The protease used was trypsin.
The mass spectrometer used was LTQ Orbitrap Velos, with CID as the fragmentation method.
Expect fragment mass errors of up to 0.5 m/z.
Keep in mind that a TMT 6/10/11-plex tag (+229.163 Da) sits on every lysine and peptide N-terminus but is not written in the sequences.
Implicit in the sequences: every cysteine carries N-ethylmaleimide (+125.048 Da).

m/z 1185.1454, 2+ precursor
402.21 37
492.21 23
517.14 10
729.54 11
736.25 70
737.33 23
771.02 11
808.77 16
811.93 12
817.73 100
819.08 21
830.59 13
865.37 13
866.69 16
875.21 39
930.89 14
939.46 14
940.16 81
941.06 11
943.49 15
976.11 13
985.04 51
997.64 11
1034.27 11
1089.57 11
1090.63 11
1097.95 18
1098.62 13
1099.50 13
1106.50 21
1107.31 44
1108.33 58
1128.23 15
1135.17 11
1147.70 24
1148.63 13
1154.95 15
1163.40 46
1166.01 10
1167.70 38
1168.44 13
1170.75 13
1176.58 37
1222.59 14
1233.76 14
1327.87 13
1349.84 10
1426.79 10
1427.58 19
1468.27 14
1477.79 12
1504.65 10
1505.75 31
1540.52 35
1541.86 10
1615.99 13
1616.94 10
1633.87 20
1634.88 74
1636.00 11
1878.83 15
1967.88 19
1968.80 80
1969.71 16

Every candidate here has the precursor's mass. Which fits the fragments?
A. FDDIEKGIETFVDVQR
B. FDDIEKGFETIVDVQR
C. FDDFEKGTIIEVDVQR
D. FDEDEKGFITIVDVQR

Answer: D (FDEDEKGFITIVDVQR). Ion matches (b and y): 10 for A, 11 for B, 9 for C and 20 for D.

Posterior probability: 99%
Fragment assignments: 402.21 y3 | 492.21 b2 | 517.14 y4 | 729.54 y6 | 736.25 b4 | 737.33 b4 isotope | 817.73 y12 2+ | 830.59 y7 | 865.37 b5 | 875.21 y13 2+ | 939.46 y14 2+ | 943.49 y8 | 1147.70 y10 | 1148.63 y10 isotope | 1222.59 b6 | 1426.79 b8 | 1633.87 y12 | 1967.88 b13